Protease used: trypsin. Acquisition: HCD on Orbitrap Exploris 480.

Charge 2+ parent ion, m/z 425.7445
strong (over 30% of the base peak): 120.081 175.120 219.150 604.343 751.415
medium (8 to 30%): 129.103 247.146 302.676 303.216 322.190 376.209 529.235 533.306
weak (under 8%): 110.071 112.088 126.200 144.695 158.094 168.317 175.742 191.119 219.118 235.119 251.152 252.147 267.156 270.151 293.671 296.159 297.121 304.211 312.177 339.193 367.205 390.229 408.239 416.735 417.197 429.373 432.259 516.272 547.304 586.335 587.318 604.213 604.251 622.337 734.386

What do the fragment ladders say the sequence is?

The precursor at m/z 425.7445, charge 2+, has a neutral mass of 849.474 Da.

y ions: C-terminus first, starting mass water plus a proton (19.018):
y1 175.120: +156.102 = R
y2 303.216: +128.096 = K
y3 432.259: +129.043 = E
y4 533.306: +101.047 = T
y5 604.343: +71.037 = A
y6 751.415: +147.072 = F
Gap between the last y ion and the whole peptide (MH+): 99.07 = V

Answer: the peptide is VFATEKR, with calculated mass 849.471 Da.

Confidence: high, 99%
Fragment matches:
- 112.09: immonium R-NH3
- 120.08: immonium F
- 158.09: y1-NH3
- 175.12: y1
- 219.15: a2
- 247.15: b2
- 267.16: y4(2+)
- 293.67: y5-H2O(2+)
- 302.68: y5(2+)
- 303.22: y2
- 367.21: y6-H2O(2+)
- 376.21: y6(2+)
- 416.74: p-H2O(2+)
- 432.26: y3
- 533.31: y4
- 586.34: y5-H2O
- 587.32: y5-NH3
- 604.34: y5
- 734.39: y6-NH3
- 751.42: y6